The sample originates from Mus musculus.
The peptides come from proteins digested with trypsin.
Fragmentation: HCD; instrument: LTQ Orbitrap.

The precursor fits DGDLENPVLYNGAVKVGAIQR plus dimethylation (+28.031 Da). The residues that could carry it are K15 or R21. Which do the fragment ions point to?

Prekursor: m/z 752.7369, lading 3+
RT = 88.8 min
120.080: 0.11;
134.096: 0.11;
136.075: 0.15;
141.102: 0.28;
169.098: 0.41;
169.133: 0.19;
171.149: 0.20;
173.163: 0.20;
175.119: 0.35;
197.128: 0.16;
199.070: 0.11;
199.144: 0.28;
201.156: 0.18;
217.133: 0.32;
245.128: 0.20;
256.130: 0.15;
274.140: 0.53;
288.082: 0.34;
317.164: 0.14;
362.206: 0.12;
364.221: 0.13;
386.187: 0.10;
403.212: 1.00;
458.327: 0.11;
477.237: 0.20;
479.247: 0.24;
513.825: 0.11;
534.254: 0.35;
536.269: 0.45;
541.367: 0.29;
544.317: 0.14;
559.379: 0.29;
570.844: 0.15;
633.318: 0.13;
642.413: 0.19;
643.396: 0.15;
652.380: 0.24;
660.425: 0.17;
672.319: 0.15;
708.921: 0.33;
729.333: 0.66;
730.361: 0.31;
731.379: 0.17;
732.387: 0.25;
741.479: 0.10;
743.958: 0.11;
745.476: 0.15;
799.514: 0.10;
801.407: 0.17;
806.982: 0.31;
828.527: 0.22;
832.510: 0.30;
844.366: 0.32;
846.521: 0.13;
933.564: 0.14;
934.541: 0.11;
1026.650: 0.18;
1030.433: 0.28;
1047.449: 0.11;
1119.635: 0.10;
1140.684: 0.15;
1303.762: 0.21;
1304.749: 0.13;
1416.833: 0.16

DGDLENPVLYNGAVK[Dimethyl]VGAIQR, modified at K15. Putting the modification on K15 matches y1 at 175.119, y5 at 544.317 and y6 at 643.396; putting it on R21 does not.

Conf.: 0.90
Ion assignments:
y1 175.119
b3 288.082
y13^2 708.921
y15^2 806.982
y12^2 652.380
y12 1303.762
y10 1026.650
y13 1416.833
y11 1140.684
y6 643.396
Y immonium 136.075
y11^2 570.844
y5 544.317
y10^2 513.825
y7 799.514